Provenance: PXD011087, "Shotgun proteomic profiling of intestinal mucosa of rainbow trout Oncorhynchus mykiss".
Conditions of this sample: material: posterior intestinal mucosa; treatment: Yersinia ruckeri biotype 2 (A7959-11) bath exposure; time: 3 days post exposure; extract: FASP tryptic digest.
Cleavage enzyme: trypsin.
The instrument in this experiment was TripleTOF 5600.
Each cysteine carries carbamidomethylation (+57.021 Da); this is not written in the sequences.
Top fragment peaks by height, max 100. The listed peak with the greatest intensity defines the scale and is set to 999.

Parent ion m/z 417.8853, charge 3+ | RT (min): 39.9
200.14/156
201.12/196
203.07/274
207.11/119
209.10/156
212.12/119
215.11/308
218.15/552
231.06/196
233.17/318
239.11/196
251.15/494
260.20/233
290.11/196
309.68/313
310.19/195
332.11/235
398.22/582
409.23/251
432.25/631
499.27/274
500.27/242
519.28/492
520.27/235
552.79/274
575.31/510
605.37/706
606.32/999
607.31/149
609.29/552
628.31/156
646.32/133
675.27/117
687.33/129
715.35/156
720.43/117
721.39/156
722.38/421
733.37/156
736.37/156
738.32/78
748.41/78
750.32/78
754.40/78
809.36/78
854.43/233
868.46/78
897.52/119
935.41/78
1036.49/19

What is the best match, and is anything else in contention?
FLHTFSSDVAK
Confidence in the match: 0.99

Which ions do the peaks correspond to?
y2 218.15; y4 432.25; y5 519.28; y6 606.32; y8 854.43; y10^2+ 552.79; b3 398.22; b4 499.27; b6 733.37; y2-H2O 200.14; y2-NH3 201.12; y7-NH3 736.37; b6-H2O 715.35; a2 233.17

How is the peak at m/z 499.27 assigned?
You are looking at b4 at m/z 499.27, which corresponds to the first 4 residues (FLHT), charge 1+.

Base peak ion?
m/z 606.32: y6, the last 6 residues (SSDVAK), charge 1+.

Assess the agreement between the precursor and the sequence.
That is an error of +3.6 ppm, since the calculated m/z is 417.8838.